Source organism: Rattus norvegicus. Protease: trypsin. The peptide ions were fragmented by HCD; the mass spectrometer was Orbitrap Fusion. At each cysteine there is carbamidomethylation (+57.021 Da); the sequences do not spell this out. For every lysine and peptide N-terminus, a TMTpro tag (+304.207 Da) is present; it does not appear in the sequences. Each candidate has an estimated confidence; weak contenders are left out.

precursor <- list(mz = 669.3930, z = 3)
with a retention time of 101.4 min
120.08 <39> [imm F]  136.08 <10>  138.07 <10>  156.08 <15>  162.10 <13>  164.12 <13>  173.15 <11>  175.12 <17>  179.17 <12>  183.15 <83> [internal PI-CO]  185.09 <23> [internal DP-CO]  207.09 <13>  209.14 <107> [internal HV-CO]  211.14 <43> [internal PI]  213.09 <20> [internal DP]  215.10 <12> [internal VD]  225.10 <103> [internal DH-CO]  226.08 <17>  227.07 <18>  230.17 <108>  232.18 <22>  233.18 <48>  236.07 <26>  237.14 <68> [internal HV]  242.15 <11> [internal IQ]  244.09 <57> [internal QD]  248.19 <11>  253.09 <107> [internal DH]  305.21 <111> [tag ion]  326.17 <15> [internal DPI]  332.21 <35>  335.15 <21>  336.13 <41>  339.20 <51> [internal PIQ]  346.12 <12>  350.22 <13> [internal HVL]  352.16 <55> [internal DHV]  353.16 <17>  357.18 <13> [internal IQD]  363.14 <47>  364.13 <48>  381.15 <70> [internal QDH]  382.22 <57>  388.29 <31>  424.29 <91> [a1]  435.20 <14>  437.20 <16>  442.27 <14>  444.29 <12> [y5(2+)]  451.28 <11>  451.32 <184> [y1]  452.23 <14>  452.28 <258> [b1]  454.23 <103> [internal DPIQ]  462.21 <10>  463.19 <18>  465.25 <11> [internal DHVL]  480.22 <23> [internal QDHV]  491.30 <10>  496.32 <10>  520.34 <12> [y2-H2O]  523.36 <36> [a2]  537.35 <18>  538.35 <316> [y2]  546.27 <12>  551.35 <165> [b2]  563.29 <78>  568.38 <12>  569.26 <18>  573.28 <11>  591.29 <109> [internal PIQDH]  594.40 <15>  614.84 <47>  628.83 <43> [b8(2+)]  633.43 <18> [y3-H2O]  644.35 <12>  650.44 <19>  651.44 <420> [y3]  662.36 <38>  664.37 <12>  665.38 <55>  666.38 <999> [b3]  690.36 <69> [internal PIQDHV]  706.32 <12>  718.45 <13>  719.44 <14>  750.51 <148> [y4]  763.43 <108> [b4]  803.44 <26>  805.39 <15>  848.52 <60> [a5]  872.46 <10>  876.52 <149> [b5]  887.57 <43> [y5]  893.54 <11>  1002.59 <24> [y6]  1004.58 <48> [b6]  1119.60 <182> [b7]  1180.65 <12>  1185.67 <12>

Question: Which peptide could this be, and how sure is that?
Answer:
#1 FVDPIQDHVLSK - confident

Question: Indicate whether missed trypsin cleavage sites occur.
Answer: Count: 0.